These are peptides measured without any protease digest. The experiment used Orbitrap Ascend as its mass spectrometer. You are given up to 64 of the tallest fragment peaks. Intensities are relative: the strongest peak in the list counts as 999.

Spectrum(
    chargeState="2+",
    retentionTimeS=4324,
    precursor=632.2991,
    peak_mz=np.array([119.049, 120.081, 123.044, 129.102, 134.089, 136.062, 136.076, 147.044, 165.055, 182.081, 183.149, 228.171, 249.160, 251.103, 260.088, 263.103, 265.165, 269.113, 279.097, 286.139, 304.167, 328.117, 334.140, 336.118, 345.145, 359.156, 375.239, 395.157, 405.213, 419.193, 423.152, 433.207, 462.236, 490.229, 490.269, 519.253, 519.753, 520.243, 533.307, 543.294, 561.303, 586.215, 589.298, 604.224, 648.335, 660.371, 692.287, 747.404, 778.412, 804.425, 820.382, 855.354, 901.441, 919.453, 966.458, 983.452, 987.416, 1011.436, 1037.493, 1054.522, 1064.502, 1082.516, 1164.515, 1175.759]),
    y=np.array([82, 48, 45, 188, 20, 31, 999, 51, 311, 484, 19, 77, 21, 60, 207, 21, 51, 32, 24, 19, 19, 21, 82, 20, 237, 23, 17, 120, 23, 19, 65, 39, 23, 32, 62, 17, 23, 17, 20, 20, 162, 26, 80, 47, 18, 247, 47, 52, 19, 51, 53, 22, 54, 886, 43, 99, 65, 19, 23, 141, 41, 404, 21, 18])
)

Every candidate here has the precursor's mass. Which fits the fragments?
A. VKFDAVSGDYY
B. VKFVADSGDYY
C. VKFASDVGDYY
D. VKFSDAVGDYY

A (VKFDAVSGDYY). Matched b and y ions per candidate: 13 for A, 11 for B, 11 for C and 10 for D.

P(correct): 0.99
Peak assignments: Imm-F (120.081); Imm-Y (136.076); y1 (182.081); b2 (228.171); internal-DY-CO (251.103); internal-SGD (260.088); internal-FD (263.103); internal-DY (279.097); internal-DAV (286.139); internal-FDA (334.140); internal-GDY (336.118); y2 (345.145); internal-VSGD (359.156); b3 (375.239); internal-SGDY (423.152); internal-FDAV (433.207); internal-KFDA (462.236); b4 (490.269); a5 (533.307); b5-H2O (543.294); b5 (561.303); y5-H2O (586.215); y5 (604.224); b6 (660.371); b7 (747.404); b8 (804.425); b9-H2O (901.441); b9 (919.453); a10 (1054.522); b10-H2O (1064.502); b10 (1082.516); y10 (1164.515)